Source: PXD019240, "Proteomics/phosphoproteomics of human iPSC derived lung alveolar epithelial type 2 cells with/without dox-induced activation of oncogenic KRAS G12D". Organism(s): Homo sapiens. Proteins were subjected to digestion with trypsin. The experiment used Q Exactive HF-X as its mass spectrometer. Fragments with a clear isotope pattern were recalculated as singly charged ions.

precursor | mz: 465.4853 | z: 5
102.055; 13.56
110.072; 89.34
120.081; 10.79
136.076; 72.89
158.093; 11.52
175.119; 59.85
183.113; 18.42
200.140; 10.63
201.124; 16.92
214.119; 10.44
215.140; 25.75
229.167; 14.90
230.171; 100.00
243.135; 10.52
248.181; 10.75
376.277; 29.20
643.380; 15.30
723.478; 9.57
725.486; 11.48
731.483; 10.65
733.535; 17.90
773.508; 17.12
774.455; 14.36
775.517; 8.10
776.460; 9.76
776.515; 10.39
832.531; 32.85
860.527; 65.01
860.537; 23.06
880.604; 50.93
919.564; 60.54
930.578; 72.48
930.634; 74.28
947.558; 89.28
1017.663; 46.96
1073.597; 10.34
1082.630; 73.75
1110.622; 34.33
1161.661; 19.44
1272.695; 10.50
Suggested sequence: [TMT6plex]-K[TMT6plex]SGESYPVHFK[TMT6plex]K[TMT6plex] (very high, 99%)
Modified residues: a TMT 6/10/11-plex tag on the N-terminus, a TMT 6/10/11-plex tag on K1, a TMT 6/10/11-plex tag on K11 and a TMT 6/10/11-plex tag on K12
Chemical formula: C97[13C]16H179N21[15N]4O26
Calculated monoisotopic mass: 2322.3871 Da
Bonds covered: 8 of 11
Observed mass: 2322.390 Da
Order not shown by the fragments: K1-G3, P7-V8
Fragment annotation: 376.28 (y1), 733.54 (y2), 880.60 (y3), 1017.66 (y4), 731.48 (b3), 860.53 (b4), 947.56 (b5), 1110.62 (b6), 832.53 (a4), 919.56 (a5), 1082.63 (a6), 102.06 (imm. E), 110.07 (imm. H), 120.08 (imm. F), 136.08 (imm. Y), 230.17 (whole tag)